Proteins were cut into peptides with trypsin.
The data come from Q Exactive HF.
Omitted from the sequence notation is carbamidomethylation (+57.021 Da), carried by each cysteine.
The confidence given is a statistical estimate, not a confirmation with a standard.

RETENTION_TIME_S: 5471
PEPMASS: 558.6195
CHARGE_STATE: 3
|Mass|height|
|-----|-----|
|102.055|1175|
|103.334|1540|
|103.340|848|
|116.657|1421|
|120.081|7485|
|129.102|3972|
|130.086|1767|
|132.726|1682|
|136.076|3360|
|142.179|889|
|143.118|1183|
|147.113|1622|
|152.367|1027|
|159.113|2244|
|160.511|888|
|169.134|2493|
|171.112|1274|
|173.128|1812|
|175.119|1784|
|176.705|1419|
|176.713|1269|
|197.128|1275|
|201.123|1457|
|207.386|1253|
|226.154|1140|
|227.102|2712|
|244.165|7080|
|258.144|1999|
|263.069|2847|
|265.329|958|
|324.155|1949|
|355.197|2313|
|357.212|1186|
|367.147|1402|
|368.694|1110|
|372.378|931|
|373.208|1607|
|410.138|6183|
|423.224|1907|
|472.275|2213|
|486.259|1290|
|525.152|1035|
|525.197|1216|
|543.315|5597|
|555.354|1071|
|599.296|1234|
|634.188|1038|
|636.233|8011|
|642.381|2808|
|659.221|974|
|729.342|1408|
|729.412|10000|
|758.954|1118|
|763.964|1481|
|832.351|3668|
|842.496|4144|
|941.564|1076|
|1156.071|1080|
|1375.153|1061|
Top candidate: M[+15.9949]DFPEPVISVAVEPK (very high)
Mods: oxidation on M1
Elemental formula: C76H120N16O24S
Monoisotopic mass: 1672.8382 Da
Explained intensity: 71%
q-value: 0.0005
Order not fixed by the main ion series: M1-D2, P4-E5
Annotated peaks: 147.113 y1, 244.165 y2, 373.208 y3, 472.275 y4, 543.315 y5, 642.381 y6, 729.412 y7, 842.496 y8, 941.564 y9, 263.069 b2, 410.138 b3, 636.233 b5, 832.351 b7, 129.102 y1-H2O, 130.086 y1-NH3, 226.154 y2-H2O, 355.197 y3-H2O, 143.118 internal-VA-CO, 169.134 internal-PV-CO, 171.112 internal-VA, 173.128 internal-IS-CO, 197.128 internal-PV, 201.123 internal-IS, 227.102 internal-PE, 258.144 internal-SVA, 324.155 internal-PEP, 357.212 internal-SVAV, 423.224 internal-PEPV, 102.055 immonium E, 120.081 immonium F